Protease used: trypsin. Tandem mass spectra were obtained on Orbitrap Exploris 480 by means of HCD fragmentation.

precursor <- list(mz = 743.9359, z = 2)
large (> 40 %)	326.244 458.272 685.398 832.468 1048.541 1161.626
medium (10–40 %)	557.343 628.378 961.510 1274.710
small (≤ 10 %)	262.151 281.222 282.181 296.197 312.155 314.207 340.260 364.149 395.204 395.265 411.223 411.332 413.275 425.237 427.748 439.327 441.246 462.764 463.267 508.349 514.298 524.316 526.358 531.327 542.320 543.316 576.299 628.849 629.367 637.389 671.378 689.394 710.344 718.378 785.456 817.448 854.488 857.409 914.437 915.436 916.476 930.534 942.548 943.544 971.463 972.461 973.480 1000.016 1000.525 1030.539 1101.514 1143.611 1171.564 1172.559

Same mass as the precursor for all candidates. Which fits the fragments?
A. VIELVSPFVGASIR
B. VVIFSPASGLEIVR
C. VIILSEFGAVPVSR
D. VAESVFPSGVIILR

C: VIILSEFGAVPVSR. Matched b and y ions stand at 1 for A, 0 for B, 14 for C and 1 for D.

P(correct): 99%
Assigned peaks:
ion	m/z
y10	1048.541
y8	832.468
y4	458.272
y7	685.398
b3	326.244
y11	1161.626
y9	961.510
y12	1274.710
y5	557.343
y6	628.378
b4	439.327
y2	262.151
b6-H2O	637.389
y12-H2O++	628.849
y4-NH3	441.246
b9	930.534
b5-H2O	508.349
int(VPV)	296.197
int(ILS)	314.207
int(IIL)	340.260
y10-H2O	1030.539
int(SEF)	364.149
a4	411.332
y11-H2O	1143.611
b5	526.358
Probably mixed in: RVQTSVLSALAEGGFSVEGYR/3 at m/z 742.72, with y3 395.204, y6 710.344, y8 914.437, y9 971.463